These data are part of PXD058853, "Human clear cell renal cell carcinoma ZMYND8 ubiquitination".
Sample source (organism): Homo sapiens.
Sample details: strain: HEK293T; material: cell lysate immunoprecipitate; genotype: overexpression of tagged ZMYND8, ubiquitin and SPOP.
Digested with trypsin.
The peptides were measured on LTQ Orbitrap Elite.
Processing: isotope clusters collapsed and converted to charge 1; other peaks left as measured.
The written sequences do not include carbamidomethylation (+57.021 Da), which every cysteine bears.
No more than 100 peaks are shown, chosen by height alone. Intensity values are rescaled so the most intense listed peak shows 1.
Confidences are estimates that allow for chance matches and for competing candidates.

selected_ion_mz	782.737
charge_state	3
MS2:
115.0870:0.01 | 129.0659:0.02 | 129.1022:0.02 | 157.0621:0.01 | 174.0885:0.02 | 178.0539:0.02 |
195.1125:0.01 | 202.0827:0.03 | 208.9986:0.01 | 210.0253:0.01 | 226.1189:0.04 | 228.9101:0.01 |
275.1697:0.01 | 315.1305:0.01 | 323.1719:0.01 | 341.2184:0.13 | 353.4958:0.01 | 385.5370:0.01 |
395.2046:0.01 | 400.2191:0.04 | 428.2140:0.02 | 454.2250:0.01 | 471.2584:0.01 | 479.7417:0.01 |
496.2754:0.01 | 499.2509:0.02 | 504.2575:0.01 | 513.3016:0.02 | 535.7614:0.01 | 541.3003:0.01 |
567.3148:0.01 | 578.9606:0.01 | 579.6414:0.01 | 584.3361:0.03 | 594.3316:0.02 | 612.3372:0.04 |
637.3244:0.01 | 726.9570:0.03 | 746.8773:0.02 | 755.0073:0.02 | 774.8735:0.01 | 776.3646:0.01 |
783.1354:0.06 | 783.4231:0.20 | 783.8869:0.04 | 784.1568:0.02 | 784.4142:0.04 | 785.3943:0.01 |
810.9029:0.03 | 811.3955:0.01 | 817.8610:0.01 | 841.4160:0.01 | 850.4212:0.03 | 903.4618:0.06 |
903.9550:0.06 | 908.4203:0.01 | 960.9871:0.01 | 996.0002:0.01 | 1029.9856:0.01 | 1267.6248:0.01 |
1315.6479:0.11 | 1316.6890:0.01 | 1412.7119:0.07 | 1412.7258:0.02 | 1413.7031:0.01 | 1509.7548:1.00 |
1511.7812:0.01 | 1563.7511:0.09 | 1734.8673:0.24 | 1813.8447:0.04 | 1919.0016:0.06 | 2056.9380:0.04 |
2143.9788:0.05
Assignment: GAEGILAPQPPPPQQHQERPGAA [highly likely, 90%]
Modifications: none
Molecular formula: C102H160N32O32
Backbone bonds with an ion: 8 of 22
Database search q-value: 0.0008
Taxon: Homo sapiens
Measured neutral mass: 2345.189 Da
Order not fixed by the main ion series: G1-A2, E3-G4, P8-Q9, P12-A23
Assignments: 1509.7548 [y14], 1734.8673 [y16], 1315.6479 [y12], 1412.7119 [y13], 903.4618 [y17²⁺], 1919.0016 [y18], 226.1189 [internal-PQ], 400.2191 [a5], 612.3372 [b7], 810.9029 [y15-NH3²⁺], 428.2140 [b5], 513.3016 [a6], 594.3316 [b7-H2O], 129.0659 [b2], 746.8773 [y14-NH3²⁺], 1413.7031 [y13+i], 541.3003 [b6], 315.1305 [b4], 195.1125 [internal-PP], 323.1719 [internal-PQP]